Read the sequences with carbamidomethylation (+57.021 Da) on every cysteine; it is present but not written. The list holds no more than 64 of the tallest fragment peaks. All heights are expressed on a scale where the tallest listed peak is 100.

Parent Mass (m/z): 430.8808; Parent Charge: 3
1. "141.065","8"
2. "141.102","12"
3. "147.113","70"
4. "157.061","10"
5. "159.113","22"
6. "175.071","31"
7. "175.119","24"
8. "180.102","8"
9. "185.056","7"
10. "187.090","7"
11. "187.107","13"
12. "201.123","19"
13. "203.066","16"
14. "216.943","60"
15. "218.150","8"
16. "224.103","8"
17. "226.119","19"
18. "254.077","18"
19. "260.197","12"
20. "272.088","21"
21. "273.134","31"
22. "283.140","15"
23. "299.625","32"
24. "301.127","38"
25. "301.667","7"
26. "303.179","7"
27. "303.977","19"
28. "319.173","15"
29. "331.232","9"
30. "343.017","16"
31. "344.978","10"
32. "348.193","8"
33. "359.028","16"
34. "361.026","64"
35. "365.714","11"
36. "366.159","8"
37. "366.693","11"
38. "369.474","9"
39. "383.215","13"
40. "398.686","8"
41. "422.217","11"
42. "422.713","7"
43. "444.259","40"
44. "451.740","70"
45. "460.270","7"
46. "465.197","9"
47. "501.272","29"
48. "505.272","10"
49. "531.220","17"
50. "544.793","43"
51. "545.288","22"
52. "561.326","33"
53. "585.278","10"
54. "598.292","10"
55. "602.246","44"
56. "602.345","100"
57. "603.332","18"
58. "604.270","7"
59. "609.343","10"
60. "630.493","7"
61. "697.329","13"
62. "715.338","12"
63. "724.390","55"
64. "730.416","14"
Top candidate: DSSVGDKPSVSGR 0.99
Modifications: none
Elemental formula: C51H87N17O22
Precursor error: -0.5 ppm
Intensity explained: 22%
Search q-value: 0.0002
Observed mass: 1289.621 Da
Order taken from the database: D1-S2, G5-D6, S9-V10, S11-G12
Labelled peaks: {"y1": 175.119, "y3": 319.173, "y5": 505.272, "y6(2+)": 301.667, "y7": 730.416, "y7(2+)": 365.714, "y9(2+)": 451.740, "y10(2+)": 501.272, "y11(2+)": 544.793, "b2": 203.066, "b2-18": 185.056, "b3-18": 272.088, "a2": 175.071}
Looks chimeric with: HYTEAIK (2+, m/z 431.23): y1 147.113, y2 260.197, b2 301.127, y3 331.232, b4 531.220, y5 561.326, b6 715.338, y6 724.390

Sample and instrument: Sampled organism(s): Bos taurus. Enzyme used for proteolysis: trypsin. Spectra were acquired by HCD fragmentation; the instrument was Q Exactive.